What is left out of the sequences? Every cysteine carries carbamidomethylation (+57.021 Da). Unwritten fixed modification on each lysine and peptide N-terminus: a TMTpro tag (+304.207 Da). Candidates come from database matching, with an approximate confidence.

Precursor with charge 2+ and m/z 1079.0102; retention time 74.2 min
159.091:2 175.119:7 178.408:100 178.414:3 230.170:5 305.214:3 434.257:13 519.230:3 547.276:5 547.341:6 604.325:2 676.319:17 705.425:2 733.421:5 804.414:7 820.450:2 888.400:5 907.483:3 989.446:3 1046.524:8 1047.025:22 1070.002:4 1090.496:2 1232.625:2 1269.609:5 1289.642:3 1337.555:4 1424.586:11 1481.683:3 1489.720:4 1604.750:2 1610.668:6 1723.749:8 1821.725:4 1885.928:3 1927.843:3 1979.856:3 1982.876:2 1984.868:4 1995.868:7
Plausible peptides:
1. ELWSSCTTPDEWWR	99%
Molecular formula: C91[13C]7H138N22[15N]2O29S; Calculated monoisotopic mass: 2155.9958 Da; Precursor error: +4.7 ppm; Bond coverage: 11 of 13; Source protein: Serine/threonine-protein kinase SMG1 (SMG1, Q96Q15); Protein positions: 2299-2312
Peak labels: W immonium (159.091); y1 (175.119); tag ion (305.214); b1 (434.257); y3 (547.276); b2 (547.341); y4 (676.319); a3 (705.425); b3 (733.421); b4 (820.450); y6 (888.400); b5 (907.483); y7 (989.446); p-H2O++ (1070.002); y8 (1090.496); b8 (1269.609); y10 (1337.555); y11 (1424.586); b10 (1481.683); y12 (1610.668); y13 (1723.749); b13 (1982.876)

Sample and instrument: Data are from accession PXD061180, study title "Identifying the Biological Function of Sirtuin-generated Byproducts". The biological source of the sample is Homo sapiens. Sample conditions: strain: HCT116; material: cell lysate; extract: soluble fraction after 48-58 °C heat gradient; multiplexed treatments: water control, O-acetyl-ADP-ribose, ADP-ribose, nicotinamide, NAD, AMP (1 mM each). Enzymatic digestion was performed using trypsin. Mass spectrometer: Orbitrap Fusion Lumos. Fragmentation method: HCD.